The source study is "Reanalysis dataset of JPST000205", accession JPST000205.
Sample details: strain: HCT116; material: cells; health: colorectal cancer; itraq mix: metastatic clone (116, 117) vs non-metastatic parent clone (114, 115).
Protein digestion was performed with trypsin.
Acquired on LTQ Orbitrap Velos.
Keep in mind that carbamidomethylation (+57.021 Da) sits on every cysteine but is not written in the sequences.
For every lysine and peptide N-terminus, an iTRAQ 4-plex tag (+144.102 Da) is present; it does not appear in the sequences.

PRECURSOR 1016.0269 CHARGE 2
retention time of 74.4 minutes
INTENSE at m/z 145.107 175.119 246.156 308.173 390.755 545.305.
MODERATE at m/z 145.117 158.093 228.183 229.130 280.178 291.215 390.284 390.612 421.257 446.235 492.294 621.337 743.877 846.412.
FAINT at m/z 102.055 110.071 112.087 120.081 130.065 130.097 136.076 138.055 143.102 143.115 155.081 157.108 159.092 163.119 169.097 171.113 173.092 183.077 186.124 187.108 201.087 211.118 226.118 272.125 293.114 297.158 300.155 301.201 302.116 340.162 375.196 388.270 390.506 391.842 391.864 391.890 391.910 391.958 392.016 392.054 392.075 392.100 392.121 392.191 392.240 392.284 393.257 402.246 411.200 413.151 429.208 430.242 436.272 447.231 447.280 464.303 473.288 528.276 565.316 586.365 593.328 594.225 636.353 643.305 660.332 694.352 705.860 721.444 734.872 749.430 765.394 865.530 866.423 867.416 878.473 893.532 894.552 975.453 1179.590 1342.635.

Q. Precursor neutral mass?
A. Using (m/z − 1.00728) × 2, the mass is 2030.039 Da.

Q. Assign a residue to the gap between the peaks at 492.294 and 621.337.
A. The residue mass of glutamate (E) is 129.043, which matches the gap of 129.043.

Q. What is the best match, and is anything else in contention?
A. YLAEKYEWDVAEAR
P(correct): 99%

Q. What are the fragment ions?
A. {"immonium E": 102.055, "immonium R-NH3": 112.087, "immonium Y": 136.076, "y1-H2O+": 157.108, "y1-NH3+": 158.093, "immonium W": 159.092, "int. VA": 171.113, "int. AE-CO": 173.092, "y1+": 175.119, "int. AE-H2O": 183.077, "int. AE": 201.087, "y2-NH3+": 229.130, "y2+": 246.156, "int. AEA": 272.125, "a1+": 280.178, "int. YE": 293.114, "int. VAE": 300.155, "int. WD": 302.116, "b1+": 308.173, "y3+": 375.196, "int. EK": 402.246, "b2+": 421.257, "y4-NH3+": 429.208, "y4+": 446.235, "a3+": 464.303, "int. AEK": 473.288, "b3+": 492.294, "y5-NH3+": 528.276, "y5+": 545.305, "int. LAEK": 586.365, "b7++": 593.328, "b4+": 621.337, "y6-NH3+": 643.305, "y6+": 660.332, "int. EKYE": 694.352, "y10++": 705.860, "b9-H2O++": 734.872, "b9++": 743.877, "y7+": 846.412, "b5+": 893.532, "y8+": 975.453}